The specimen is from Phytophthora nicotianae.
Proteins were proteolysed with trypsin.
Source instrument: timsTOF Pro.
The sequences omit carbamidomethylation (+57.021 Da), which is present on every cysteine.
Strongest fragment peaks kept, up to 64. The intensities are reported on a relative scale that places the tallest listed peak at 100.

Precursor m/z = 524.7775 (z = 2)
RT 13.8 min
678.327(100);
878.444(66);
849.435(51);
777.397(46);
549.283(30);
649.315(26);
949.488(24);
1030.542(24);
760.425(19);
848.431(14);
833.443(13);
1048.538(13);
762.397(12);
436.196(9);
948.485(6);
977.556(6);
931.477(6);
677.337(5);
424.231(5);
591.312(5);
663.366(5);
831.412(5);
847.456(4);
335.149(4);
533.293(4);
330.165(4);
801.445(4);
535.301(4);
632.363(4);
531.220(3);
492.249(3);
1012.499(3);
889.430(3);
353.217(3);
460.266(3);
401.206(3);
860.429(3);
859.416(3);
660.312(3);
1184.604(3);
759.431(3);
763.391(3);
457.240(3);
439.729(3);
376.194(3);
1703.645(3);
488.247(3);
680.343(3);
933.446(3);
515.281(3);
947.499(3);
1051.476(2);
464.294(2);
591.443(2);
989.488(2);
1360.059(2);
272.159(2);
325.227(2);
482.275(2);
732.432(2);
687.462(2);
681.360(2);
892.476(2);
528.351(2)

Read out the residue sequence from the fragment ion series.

Precursor (2+) at m/z 524.7775: neutral mass 1047.540 Da.

From a start of water plus a proton (19.018), the y ions read from the C-terminal end:
y2 335.149: +316.131 = perhaps C(+57.02) + R (order unknown)
y3 436.196: +101.047 = T
y4 549.283: +113.087 = L/I
y5 678.327: +129.044 = E
y6 777.397: +99.070 = V
y7 878.444: +101.047 = T
y8 949.488: +71.044 = A
From the end of the y ladder to the whole peptide (MH+): 99.06 = V

Partial sequence: VATVELT[gap 316.131]. Mass does not tell L from I, so L stands for either.

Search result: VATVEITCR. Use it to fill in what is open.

C[Carbamidomethyl]R weighs 316.132, for the gap of 316.131.
Peptide mass: 1047.538 Da (calculated).

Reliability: 0.99
Peak identities: y5 at 678.327 | y7 at 878.444 | y6 at 777.397 | y4 at 549.283 | y8 at 949.488 | y3 at 436.196 | y8-18 at 931.477 | y2 at 335.149 | TVE internal at 330.165 | b4-18 at 353.217 | ATVE internal at 401.206 | y7-18 at 860.429 | y5-18 at 660.312 | y7(2+) at 439.729 | b3 at 272.159